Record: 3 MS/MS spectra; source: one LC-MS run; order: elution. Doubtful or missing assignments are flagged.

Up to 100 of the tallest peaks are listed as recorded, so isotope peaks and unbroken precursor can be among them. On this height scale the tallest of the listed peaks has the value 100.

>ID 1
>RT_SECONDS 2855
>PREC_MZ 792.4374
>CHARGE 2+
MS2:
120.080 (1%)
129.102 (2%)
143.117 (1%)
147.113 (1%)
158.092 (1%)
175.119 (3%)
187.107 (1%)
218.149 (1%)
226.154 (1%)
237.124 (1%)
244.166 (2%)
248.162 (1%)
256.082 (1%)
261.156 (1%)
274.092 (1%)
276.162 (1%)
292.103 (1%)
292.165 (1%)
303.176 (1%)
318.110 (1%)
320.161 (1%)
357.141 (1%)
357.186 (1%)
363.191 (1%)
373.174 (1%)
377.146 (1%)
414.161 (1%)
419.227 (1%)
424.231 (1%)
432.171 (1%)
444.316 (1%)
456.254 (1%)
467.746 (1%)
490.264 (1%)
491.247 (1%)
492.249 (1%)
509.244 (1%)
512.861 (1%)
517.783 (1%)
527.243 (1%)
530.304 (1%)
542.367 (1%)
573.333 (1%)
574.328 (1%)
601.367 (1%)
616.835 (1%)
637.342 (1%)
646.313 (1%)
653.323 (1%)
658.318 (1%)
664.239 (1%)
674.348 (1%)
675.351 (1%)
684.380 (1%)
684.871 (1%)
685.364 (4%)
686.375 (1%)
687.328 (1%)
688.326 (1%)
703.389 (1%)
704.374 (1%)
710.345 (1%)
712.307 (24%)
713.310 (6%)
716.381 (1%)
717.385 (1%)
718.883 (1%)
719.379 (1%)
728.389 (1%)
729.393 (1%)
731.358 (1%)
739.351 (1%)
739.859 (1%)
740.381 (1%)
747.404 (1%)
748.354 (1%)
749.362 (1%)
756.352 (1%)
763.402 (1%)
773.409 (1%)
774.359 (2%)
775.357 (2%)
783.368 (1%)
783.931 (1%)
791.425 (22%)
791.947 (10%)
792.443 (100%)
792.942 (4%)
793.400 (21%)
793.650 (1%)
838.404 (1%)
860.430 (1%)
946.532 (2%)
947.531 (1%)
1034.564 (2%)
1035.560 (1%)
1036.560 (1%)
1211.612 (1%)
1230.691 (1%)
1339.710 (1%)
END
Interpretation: KSHANVPVNTYKPK picked at isotope +1
How sure: 75%
Other candidates: none of these (25%)
Explained peaks:
ion	m/z
y1-H2O+	129.102
y1+	147.113
y2-H2O+	226.154
y2+	244.166
b4+	424.231
b6+	637.342
y12++	684.380
b7-H2O+	716.381
b7-H2O+ isotope	717.385
b13++	718.883
y13-NH3++	719.379
y8+	946.532
y8+ isotope	947.531
b11+	1211.612
y11+	1230.691
b12+	1339.710

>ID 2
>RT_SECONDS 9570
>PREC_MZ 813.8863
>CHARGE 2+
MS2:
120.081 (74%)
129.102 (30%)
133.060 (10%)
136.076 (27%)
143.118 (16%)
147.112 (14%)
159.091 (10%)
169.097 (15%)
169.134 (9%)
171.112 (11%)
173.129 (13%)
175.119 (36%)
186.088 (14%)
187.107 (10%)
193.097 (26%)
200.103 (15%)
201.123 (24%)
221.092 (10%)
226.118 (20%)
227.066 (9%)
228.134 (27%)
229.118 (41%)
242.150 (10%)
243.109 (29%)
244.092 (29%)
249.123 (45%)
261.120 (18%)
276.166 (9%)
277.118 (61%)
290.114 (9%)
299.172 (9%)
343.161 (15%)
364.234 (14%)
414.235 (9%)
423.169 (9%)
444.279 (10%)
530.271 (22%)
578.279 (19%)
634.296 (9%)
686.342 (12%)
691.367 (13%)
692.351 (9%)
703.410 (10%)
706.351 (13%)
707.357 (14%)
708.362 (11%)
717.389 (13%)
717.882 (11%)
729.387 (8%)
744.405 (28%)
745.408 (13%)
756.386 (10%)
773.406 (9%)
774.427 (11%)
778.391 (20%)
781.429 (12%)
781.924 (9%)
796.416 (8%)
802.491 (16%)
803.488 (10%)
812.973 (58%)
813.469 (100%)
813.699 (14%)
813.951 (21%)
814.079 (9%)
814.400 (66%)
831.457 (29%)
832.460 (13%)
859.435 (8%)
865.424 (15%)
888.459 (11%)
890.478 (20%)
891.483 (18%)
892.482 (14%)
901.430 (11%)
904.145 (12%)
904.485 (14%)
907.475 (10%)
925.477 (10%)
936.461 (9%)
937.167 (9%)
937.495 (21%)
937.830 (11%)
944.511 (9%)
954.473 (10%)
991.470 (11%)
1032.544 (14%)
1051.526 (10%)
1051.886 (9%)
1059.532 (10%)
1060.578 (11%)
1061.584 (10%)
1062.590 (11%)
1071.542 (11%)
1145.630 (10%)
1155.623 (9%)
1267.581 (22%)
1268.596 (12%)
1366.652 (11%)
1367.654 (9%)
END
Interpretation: FEFDTVDK[Carbamidomethyl]LDVQN
How sure: 50%
Other candidates: FEFDTVDKLD[Carbamidomethyl]VQN (20%); none of these (30%)
The peaks do not settle the modification site.
Explained peaks, taking the likeliest candidate:
ion	m/z
F immonium	120.081
y1+	133.060
y2-H2O+	243.109
y2-NH3+	244.092
a2+	249.123
y2+	261.120
b2+	277.118
y3-NH3+	343.161
int. DK[Carbamidomethyl]L	414.235
b10++	634.296
y6-NH3+	756.386
y6+	773.406
y9-NH3+	1071.542
b10+	1267.581
b11+	1366.652
b11+ isotope	1367.654

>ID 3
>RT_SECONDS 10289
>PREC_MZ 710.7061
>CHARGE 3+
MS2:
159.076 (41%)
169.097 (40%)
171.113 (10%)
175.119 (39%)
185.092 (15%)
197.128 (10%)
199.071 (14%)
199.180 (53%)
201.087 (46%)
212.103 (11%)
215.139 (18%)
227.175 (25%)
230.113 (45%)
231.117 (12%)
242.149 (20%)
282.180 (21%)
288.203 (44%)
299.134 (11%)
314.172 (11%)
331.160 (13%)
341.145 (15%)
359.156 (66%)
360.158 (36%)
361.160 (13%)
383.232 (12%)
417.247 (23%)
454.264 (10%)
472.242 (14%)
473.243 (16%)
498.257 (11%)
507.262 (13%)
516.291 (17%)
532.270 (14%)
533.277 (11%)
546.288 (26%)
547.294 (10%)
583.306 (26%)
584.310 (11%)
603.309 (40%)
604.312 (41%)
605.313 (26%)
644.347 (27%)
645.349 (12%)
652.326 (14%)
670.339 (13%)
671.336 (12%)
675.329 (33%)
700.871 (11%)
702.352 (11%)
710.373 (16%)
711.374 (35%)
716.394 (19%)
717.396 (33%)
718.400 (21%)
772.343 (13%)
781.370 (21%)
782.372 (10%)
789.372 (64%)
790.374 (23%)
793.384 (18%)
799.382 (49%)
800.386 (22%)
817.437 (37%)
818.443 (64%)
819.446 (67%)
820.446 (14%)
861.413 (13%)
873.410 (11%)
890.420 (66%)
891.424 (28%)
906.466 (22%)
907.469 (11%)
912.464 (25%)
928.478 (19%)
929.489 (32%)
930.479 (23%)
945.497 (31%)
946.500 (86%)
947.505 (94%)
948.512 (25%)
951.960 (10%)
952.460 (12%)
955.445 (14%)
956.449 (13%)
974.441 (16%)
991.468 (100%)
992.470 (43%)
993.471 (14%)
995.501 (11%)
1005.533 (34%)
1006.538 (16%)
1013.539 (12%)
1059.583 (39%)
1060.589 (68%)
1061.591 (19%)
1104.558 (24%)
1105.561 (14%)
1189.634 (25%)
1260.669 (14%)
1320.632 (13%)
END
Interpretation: LLPAITAESEITTNEEEIR picked at isotope +1
How sure: 99%
Explained peaks:
ion	m/z
y1+	175.119
a2+	199.180
b2+	227.175
int. LPA	282.180
y2+	288.203
y3+	417.247
int. PAITA	454.264
y4+	546.288
y4+ isotope	547.294
int. PAITAE	583.306
int. PAITAE isotope	584.310
y5+	675.329
parent+++	710.373
y6-NH3+	772.343
y6+	789.372
y6+ isotope	790.374
y7+	890.420
y7+ isotope	891.424
y17++	951.960
y17++ isotope	952.460
y8-NH3+	974.441
y8+	991.468
y8+ isotope	992.470
y8+ 2nd isotope	993.471
y9+	1104.558
y9+ isotope	1105.561
y11+	1320.632

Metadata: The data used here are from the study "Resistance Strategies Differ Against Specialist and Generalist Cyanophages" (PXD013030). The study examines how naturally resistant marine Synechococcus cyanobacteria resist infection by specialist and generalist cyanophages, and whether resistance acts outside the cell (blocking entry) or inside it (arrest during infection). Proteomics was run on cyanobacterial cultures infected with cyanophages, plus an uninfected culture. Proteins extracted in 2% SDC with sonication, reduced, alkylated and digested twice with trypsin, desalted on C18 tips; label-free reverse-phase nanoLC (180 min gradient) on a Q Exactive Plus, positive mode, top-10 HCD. The sample: organism: Synechococcus; treatment: cyanophage infection. Digest: trypsin. Fragment ions were generated by HCD.